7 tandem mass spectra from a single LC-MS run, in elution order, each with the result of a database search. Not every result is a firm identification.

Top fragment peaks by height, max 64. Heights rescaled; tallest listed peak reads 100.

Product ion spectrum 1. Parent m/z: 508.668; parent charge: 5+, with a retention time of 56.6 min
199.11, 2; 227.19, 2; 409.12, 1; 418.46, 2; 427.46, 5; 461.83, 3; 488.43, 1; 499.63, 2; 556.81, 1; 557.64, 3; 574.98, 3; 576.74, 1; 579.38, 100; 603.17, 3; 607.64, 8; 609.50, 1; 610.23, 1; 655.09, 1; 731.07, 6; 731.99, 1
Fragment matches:
| m/z | ion |
|---|---|
| 427.46 | y7(2+) |
| 579.38 | b10(2+) |
| 199.11 | a2 |
What it could be:
* IISSIEQKEESRGNDEHVTVIR (60%)

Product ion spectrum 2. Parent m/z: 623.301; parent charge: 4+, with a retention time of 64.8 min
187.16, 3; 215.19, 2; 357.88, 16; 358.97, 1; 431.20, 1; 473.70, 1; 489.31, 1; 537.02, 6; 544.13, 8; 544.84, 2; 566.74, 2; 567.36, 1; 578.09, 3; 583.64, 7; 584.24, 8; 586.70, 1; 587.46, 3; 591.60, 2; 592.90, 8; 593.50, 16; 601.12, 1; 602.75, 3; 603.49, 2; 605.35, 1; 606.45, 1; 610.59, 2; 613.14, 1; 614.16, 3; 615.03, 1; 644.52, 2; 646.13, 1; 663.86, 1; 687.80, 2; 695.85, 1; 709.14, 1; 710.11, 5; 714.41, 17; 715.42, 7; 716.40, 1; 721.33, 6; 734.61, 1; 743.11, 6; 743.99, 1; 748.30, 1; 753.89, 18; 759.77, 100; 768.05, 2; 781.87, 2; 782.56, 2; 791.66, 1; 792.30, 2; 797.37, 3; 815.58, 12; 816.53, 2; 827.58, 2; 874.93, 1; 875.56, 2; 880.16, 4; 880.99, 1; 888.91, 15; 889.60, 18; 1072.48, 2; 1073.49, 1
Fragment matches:
| m/z | ion |
|---|---|
| 714.41 | y7 |
| 357.88 | y7(2+) |
| 537.02 | y10(2+) +PNF |
| 743.11 | y13(2+) +FHQ |
| 759.77 | y20(3+) |
| 215.19 | b2 +TL |
| 710.11 | b12(2+) |
| 815.58 | b14(2+) +PN |
| 544.13 | b14(3+) |
| 888.91 | b15(2+) +F |
| 187.16 | a2 |
| 715.42 | y7 iso1 |
What it could be:
* TLDTAHHDDFHQPNFPGATIQK (99%)
Modifications: none | Bond coverage: 5 of 21 | From protein: Phospholipase D (KIW84_058313, A0A9D4X3I6) | Order taken from the database: T1-L2, D3-D9, F10-Q12, P13-N14, P16-K22

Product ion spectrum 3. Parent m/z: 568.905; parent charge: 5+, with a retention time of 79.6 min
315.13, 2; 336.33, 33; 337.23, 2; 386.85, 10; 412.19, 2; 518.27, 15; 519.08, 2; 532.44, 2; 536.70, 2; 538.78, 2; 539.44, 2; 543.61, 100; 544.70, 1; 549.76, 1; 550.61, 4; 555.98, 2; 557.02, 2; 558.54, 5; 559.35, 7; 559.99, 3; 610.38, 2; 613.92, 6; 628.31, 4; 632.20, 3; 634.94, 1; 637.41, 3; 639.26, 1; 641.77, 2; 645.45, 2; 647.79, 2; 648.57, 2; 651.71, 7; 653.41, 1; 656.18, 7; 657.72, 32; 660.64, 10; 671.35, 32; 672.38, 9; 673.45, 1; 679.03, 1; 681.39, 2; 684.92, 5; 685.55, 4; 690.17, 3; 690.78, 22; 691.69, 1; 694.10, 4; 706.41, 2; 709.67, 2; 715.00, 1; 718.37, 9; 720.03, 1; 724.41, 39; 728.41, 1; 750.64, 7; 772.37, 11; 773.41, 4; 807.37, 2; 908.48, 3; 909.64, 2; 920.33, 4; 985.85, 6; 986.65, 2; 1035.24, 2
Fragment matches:
| m/z | ion |
|---|---|
| 315.13 | y3 +APK |
| 671.35 | y7 |
| 336.33 | y7(2+) |
| 772.37 | y8 +T |
| 386.85 | y8(2+) |
| 637.41 | b12(2+) |
| 694.10 | b13(2+) +L |
| 543.61 | b15(3+) +LK |
| 657.72 | b18(3+) +PNM |
| 690.78 | b19(3+) +V |
| 724.41 | b20(3+) +T |
| 672.38 | y7 iso1 |
| 773.41 | y8 iso1 |
What it could be:
* ALSDHHVILEGTLLKPNMVTPGSDAPK (99%)
Modifications: none | Bond coverage: 7 of 26 | Order taken from the database: A1-T12, L14-K15, P16-M18, P21-D24, A25-K27

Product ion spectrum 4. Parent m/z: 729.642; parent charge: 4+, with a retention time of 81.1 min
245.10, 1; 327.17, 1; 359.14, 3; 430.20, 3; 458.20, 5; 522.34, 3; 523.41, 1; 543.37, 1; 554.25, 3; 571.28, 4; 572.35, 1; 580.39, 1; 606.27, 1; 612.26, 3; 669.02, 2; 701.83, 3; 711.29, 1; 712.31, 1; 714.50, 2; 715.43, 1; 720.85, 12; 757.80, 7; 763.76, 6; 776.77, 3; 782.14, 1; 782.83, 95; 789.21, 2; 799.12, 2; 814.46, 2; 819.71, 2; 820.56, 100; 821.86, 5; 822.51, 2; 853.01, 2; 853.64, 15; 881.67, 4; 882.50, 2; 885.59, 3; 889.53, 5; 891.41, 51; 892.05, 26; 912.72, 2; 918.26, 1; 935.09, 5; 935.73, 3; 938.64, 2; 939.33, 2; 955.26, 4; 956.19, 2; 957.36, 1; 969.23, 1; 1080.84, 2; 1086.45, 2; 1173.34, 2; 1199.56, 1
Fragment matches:
| m/z | ion |
|---|---|
| 522.34 | y4 |
| 720.85 | y18(3+) |
| 782.83 | y20(3+) +GE |
| 891.41 | y23(3+) +NVI |
| 359.14 | b3 +IMN |
| 458.20 | b4 +V |
| 571.28 | b5 +I |
| 554.25 | b5-NH3 |
| 430.20 | a4 |
| 523.41 | y4 iso1 |
| 572.35 | b5 iso1 |
What it could be:
* IMNVIGEPIDEKGELKTEHFLPIHR (99%)
Modifications: none | Bond coverage: 6 of 24 | From protein: ATP synthase subunit beta (KIW84_065960, A0A9D4WEE2) | Order taken from the database: I1-M2, G6-E7, P8-L21, P22-R25

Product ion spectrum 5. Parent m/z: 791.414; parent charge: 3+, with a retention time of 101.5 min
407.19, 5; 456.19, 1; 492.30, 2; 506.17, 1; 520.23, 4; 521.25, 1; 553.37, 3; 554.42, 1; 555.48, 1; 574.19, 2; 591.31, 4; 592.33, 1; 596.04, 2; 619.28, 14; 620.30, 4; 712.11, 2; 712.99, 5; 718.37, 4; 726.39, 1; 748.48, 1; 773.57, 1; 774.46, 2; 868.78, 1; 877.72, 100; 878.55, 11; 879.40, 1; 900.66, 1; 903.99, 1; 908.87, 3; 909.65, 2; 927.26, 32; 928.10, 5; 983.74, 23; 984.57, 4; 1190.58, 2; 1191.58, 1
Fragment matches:
| m/z | ion |
|---|---|
| 1190.58 | y11 |
| 877.72 | y16(2+) |
| 927.26 | y17(2+) +V |
| 983.74 | y18(2+) +I |
| 718.37 | y19(3+) +W |
| 407.19 | b3 +YGW |
| 520.23 | b4 +I |
| 619.28 | b5 +V |
| 553.37 | y5-H2O |
| 591.31 | a5 |
| 521.25 | b4 iso1 |
| 554.42 | y5-H2O iso1 |
| 620.30 | b5 iso1 |
| 1191.58 | y11 iso1 |
What it could be:
* YGWIVPAYTMPADAQHIAVLR (90%)
Modifications: none | Bond coverage: 5 of 20 | Order taken from the database: Y1-G2, P6-M10, P11-R21

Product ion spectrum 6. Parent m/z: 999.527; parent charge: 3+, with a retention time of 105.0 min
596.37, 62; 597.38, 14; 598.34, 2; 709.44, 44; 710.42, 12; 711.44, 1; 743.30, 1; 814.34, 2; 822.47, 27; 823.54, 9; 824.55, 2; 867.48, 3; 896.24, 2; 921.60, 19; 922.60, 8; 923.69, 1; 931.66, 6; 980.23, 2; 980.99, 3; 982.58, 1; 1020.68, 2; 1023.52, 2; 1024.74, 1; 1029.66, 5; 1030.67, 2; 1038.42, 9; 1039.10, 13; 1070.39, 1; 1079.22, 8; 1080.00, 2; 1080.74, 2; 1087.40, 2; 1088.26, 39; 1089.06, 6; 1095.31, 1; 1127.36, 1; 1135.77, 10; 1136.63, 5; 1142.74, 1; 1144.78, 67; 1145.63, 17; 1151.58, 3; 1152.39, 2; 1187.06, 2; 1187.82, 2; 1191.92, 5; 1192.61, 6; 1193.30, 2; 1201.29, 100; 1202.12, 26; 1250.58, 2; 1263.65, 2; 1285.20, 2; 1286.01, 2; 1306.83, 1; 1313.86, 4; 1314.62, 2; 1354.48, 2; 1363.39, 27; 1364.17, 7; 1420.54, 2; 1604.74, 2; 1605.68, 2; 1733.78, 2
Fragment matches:
| m/z | ion |
|---|---|
| 596.37 | y6 |
| 709.44 | y7 +I |
| 822.47 | y8 +I |
| 921.60 | y9 +V |
| 1604.74 | b16 |
| 1733.78 | b17 +E |
| 867.48 | b17(2+) |
| 931.66 | b19(2+) +GA |
| 1038.42 | b21(2+) +DV |
| 1088.26 | b22(2+) +V |
| 1144.78 | b23(2+) +I |
| 1201.29 | b24(2+) +I |
| 1313.86 | b27(2+) +PAG |
| 1363.39 | b28(2+) +V |
| 1029.66 | b21-H2O(2+) |
| 1079.22 | b22-H2O(2+) |
| 1135.77 | y11 or b23-H2O(2+) |
| 597.38 | y6 iso1 |
| 710.42 | y7 iso1 |
| 823.54 | y8 iso1 |
| 922.60 | y9 iso1 |
| 1605.68 | b16 iso1 |
What it could be:
* SEVAGYAGEEELGKALEGADVVIIPAGVPR (90%)
Modifications: none | Bond coverage: 9 of 29 | From protein: Malate dehydrogenase (KIW84_044187, A0A9D5AQ33) | Order taken from the database: S1-L16, G18-A19, D20-V21, P25-G27, P29-R30

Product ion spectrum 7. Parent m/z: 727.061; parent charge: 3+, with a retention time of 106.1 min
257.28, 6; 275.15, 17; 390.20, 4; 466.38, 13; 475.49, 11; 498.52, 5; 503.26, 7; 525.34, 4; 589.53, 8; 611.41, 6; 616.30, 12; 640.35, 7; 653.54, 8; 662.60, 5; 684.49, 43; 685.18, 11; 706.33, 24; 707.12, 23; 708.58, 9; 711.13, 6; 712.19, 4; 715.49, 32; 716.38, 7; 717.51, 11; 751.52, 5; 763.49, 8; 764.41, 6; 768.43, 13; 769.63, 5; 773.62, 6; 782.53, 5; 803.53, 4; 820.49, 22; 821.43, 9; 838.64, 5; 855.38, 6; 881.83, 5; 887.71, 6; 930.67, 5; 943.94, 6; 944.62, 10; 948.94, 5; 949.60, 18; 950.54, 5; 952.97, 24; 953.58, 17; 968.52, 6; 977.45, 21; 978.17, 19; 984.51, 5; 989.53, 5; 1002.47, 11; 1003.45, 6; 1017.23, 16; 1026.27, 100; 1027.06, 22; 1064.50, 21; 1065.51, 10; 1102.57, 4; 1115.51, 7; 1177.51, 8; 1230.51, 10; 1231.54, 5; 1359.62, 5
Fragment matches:
| m/z | ion |
|---|---|
| 275.15 | y2 +KK |
| 390.20 | y3 +D |
| 503.26 | y4 +L |
| 763.49 | y6 +FI |
| 820.49 | y7 +G |
| 475.49 | y8(2+) +E |
| 1064.50 | y9 +D |
| 1177.51 | y10 +L |
| 589.53 | y10(2+) |
| 706.33 | y12(2+) +SF |
| 948.94 | y17(2+) |
| 977.45 | y18(2+) +G |
| 1026.27 | y19(2+) +P |
| 684.49 | y19(3+) |
| 768.43 | b8 |
| 855.38 | b9 +S |
| 1002.47 | b10 +F |
| 1115.51 | b11 +L |
| 1230.51 | b12 +D |
| 1359.62 | b13 +E |
| 782.53 | b15(2+) +GF |
| 952.97 | b18(2+) +ILD |
| 968.52 | y18-H2O(2+) |
| 984.51 | b10-H2O |
| 943.94 | b18-H2O(2+) |
| 616.30 | y5 or b12(2+) |
| 1017.23 | b19(2+) or y19-H2O(2+) |
| 821.43 | y7 iso1 |
| 1003.45 | b10 iso1 |
| 1065.51 | y9 iso1 |
| 1231.54 | b12 iso1 |
What it could be:
* KPGGSLIDSFLDEGFILDKK (99%)
Modifications: none | Bond coverage: 14 of 19 | From protein: CCT-beta (KIW84_034237, A0A9D4XY30) | Order taken from the database: G4-D8

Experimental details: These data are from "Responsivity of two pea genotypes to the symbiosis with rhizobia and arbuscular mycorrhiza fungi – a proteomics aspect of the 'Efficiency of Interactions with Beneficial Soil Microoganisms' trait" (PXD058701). The sample comes from Lathyrus oleraceus. Recorded for this sample: strain: k-3358 (low responsive); material: root; treatment: non-inoculated control; time: 4 weeks growth; medium: non-sterile soil. Protein digestion was performed with trypsin. The instrument in this experiment was LTQ Orbitrap; ions were fragmented by CID. Fragment masses are of low resolution, good to about 0.5 m/z.